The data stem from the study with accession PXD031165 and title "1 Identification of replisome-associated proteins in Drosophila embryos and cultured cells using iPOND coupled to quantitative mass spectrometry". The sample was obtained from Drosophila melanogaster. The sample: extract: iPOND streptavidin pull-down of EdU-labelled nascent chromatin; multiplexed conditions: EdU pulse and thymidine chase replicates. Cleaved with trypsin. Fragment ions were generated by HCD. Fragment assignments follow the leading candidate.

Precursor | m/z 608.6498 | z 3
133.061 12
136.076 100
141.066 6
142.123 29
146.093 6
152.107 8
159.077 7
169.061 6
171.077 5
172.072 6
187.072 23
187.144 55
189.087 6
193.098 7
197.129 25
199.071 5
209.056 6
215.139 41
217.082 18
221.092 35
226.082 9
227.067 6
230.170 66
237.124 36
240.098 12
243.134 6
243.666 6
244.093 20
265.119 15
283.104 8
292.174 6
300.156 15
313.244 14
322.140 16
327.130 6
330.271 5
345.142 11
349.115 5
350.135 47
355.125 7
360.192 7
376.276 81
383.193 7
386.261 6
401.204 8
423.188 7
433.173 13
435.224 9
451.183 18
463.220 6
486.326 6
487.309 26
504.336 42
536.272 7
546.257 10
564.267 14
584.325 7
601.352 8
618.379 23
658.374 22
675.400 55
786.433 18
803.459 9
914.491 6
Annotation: [(376.276, "y1 +K(tmt)"), (504.336, "y2 +Q"), (618.379, "y3 +N"), (675.400, "y4 +G"), (803.459, "y5 +Q"), (215.139, "b2 +IT"), (435.224, "b4 +YG"), (564.267, "b5 +E"), (486.326, "y2-H2O"), (487.309, "y2-NH3"), (601.352, "y3-NH3"), (658.374, "y4-NH3"), (786.433, "y5-NH3"), (914.491, "y6-NH3"), (197.129, "b2-H2O"), (360.192, "b3-H2O"), (546.257, "b5-H2O"), (187.144, "a2"), (536.272, "a5"), (159.077, "int GE-CO"), (169.061, "int GE-H2O"), (172.072, "int GN"), (187.072, "int GE"), (189.087, "int TD-CO"), (193.098, "int YG-CO"), (199.071, "int TD-H2O"), (217.082, "int TD"), (221.092, "int YG"), (237.124, "int TY-CO"), (243.134, "int EI"), (244.093, "int DQ"), (265.119, "int TY"), (300.156, "int GEI"), (322.140, "int TYG"), (327.130, "int TDQ-H2O"), (345.142, "int TDQ"), (350.135, "int YGE"), (401.204, "int GEIT"), (451.183, "int TYGE"), (463.220, "int YGEI"), (136.076, "imm(Y)"), (230.170, "tag ion")]
Matches:
* ITYGEITDQQGNQK(tmt)	very strong, 99%
Calculated monoisotopic mass: 1822.9264 Da
Precursor error: +0.6 ppm
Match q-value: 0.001
Source protein: Single-stranded DNA-binding protein, mitochondrial (mtSSB, P54622)
Organism: Drosophila melanogaster
Order taken from the database: I1-T2, Y3-G4, I6-Q9